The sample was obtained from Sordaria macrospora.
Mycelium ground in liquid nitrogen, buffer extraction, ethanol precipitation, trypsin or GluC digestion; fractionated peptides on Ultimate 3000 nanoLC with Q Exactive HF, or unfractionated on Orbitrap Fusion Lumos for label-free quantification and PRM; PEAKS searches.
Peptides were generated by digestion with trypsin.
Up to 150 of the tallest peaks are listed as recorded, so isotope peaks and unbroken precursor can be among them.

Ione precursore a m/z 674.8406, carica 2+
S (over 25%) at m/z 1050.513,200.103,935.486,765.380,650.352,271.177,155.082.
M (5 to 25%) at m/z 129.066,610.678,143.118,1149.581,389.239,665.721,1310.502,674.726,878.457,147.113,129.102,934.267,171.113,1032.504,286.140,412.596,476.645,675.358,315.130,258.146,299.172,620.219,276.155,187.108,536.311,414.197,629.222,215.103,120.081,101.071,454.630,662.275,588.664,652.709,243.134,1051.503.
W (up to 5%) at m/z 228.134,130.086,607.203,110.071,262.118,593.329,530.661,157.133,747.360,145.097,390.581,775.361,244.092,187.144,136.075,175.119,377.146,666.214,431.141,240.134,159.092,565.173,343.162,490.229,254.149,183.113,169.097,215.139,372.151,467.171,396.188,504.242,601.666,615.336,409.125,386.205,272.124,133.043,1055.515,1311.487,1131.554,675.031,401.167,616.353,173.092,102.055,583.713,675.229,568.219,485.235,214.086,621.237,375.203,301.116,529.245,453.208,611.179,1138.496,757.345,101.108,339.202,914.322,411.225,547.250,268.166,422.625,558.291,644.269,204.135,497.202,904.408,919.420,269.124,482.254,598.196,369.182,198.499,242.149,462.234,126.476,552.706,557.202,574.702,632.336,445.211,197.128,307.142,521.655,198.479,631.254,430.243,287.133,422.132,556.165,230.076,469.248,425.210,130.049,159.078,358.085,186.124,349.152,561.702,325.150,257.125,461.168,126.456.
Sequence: AGAVDGLDGGFLEK
Reliability: high
Modified residues: none | Elemental formula: C59H93N15O21 | Mass error: -0.3 ppm | Matched intensity: 64% | Backbone bonds with an ion: 12 of 13 | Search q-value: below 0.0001 | From protein: EXPERA domain-containing protein (SMACR_02600, A0A8S9A870) | Protein positions: 215-228 | Organism: Sordaria macrospora | Precursor neutral mass: 1347.667 Da
Ions assigned: a2 (101.071) | imm K (101.108) | imm E (102.055) | imm F (120.081) | b2 (129.066) | y1-H2O (129.102) | y1-NH3 (130.086) | internal-AV-CO (143.118) | y1 (147.113) | internal-AV (171.113) | internal-VD-CO (187.108) | b3 (200.103) | internal-VD (215.103) | internal-LE-CO (215.139) | internal-GAV (228.134) | internal-DGG (230.076) | internal-LE (243.134) | y2-H2O (258.146) | internal-GGF (262.118) | a4 (271.177) | internal-VDG (272.124) | y2 (276.155) | internal-AVD (286.140) | b4 (299.172) | internal-GAVD (343.162) | internal-GGFL (375.203) | internal-DGGF (377.146) | a5 (386.205) | y3 (389.239) | b5-H2O (396.188) | internal-DGLD (401.167) | b5 (414.197) | b6-H2O (453.208) | y4 (536.311) | y5 (593.329) | y6-H2O (632.336) | y6 (650.352) | y7 (765.380) | y8 (878.457) | y9 (935.486) | y10-H2O (1032.504) | y10 (1050.513) | b12-H2O (1055.515) | y11 (1149.581)